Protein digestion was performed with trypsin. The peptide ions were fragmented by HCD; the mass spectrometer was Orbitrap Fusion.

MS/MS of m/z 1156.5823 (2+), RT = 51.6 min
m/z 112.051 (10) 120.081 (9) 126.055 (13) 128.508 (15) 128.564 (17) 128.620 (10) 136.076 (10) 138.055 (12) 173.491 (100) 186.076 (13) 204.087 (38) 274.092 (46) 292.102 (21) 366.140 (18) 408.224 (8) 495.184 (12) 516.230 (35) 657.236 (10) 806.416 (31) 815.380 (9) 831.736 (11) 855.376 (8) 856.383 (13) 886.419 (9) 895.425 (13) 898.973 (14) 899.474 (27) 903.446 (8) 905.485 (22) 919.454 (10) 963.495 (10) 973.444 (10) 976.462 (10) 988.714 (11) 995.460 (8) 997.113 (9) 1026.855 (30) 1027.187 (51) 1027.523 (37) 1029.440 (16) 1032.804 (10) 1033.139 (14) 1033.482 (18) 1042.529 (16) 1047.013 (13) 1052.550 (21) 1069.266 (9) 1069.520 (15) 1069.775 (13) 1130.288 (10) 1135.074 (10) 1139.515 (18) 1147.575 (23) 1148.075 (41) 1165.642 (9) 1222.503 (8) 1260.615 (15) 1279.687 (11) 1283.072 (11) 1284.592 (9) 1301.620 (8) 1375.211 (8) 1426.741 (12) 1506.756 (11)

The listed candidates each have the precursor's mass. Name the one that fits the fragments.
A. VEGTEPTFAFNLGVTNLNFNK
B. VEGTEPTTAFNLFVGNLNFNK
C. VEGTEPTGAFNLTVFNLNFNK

B = VEGTEPTTAFNLFVGNLNFNK. Matched b and y fragment ions: 5 for A, 16 for B and 5 for C.

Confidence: high, 99%
Ions assigned:
immonium F 120.081
y3 408.224
b5 516.230
y7 806.416
b8 815.380
b9 886.419
y16^2+ 898.973
y16^2+ M+1 899.474
y8 905.485
y17^2+ 963.495
b10 1033.482
y19^2+ 1042.529
y9 1052.550
precursor-H2O^2+ 1147.575
precursor-NH3^2+ 1148.075
y10 1165.642
b12 1260.615
y11 1279.687
y12 1426.741
b14 1506.756